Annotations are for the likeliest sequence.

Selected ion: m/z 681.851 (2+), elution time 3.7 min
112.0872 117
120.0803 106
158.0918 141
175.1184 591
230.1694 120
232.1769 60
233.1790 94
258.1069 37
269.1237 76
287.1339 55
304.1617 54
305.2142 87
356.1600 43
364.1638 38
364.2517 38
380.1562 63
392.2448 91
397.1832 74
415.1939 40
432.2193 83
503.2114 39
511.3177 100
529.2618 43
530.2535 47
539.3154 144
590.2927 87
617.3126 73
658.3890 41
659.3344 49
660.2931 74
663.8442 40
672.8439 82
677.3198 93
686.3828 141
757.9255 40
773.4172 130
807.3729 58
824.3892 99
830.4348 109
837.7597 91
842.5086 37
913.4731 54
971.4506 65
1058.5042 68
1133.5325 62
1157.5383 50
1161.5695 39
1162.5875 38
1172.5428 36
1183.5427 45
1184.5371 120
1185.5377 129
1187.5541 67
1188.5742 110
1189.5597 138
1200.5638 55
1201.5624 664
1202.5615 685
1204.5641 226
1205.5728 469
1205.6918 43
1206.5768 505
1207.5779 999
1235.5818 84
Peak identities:
- 112.0872: R-17 immonium
- 120.0803: F immonium
- 158.0918: y1-17
- 175.1184: y1
- 287.1339: y2-17
- 304.1617: y2
- 305.2142: whole tag
- 364.2517: a1
- 392.2448: b1
- 415.1939: y3-17
- 432.2193: y3
- 511.3177: a2
- 539.3154: b2
- 590.2927: y5
- 658.3890: a3
- 660.2931: y6-17
- 672.8439: parent-18^2+
- 677.3198: y6
- 686.3828: b3
- 773.4172: b4
- 807.3729: y7-17
- 824.3892: y7
- 830.4348: b5
- 913.4731: b6-18
- 971.4506: y8
- 1188.5742: b8
Peptide matches: {"(+304.21)-SFFSGTQER": "99%"}
Elemental formula: C54[13C]7H92N14[15N]2O19
Theoretical neutral mass: 1361.6900 Da
Matched intensity: 33%
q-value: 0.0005
Protein match: Integrin alpha-1 (ITGA1, P56199)
Protein's organism: Homo sapiens
Measured neutral mass: 1361.687 Da
Order taken from the database: none

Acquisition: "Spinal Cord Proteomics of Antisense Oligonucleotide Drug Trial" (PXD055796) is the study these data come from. Material from Homo sapiens was analysed. Experimental condition: run type: fraction series; material: spinal cord tissue; extract: high-pH reversed-phase peptide fraction; fraction: 87. Protease used: trypsin. Instrument used: Orbitrap Astral. Fragmentation used: HCD.